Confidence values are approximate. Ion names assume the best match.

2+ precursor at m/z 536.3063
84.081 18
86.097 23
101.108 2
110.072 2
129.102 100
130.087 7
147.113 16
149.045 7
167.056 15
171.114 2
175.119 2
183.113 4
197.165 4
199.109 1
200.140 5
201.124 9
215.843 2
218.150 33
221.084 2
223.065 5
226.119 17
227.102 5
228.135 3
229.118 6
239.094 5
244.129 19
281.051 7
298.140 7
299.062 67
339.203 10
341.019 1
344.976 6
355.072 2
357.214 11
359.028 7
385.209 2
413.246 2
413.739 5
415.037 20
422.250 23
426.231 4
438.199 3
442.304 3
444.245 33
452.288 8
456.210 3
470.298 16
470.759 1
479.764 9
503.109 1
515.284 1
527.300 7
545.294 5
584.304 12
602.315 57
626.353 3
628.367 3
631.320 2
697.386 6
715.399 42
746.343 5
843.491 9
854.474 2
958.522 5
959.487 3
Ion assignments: y1 +K (147.113), y2 +A (218.150), y4 +PE (444.245), y5 +T (545.294), y6 +G (602.315), y7 +I (715.399), y8 +K (843.491), y8^2+ (422.250), y9 +D (958.522), y9^2+ (479.764), b2 +LD (229.118), b3 +K (357.214), b4 +I (470.298), b6 +GT (628.367), y1-H2O (129.102), y1-NH3 (130.087), y2-H2O (200.140), y4-H2O (426.231), y6-H2O (584.304), y7-H2O (697.386), y8-H2O^2+ (413.246), y8-NH3^2+ (413.739), y9-H2O^2+ (470.759), b3-H2O (339.203), b4-H2O (452.288), a2 (201.124), a4 (442.304), parent-H2O^2+ (527.300), internal IG (171.114), internal TP (199.109), internal PE (227.102), internal DK (244.129), internal PEA (298.140), imm. K-NH3 (84.081), imm. L/I (86.097), imm. K (101.108)
Candidate: LDKIGTPEAK
Confidence: secure
Modified residues: none
Elemental formula: C47H82N12O16
Bonds covered: 8 of 9
Source protein: Transaldolase (tal, Q0RH18)
Position in protein: 215-224
Taxon: Frankia alni
Observed mass: 1070.598 Da

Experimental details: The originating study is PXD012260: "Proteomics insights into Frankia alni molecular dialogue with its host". Taxon: Frankia alni ACN14a. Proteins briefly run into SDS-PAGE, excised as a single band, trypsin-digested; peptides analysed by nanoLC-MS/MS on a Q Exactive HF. Sample conditions: strain: ACN14a. Proteolysis: trypsin.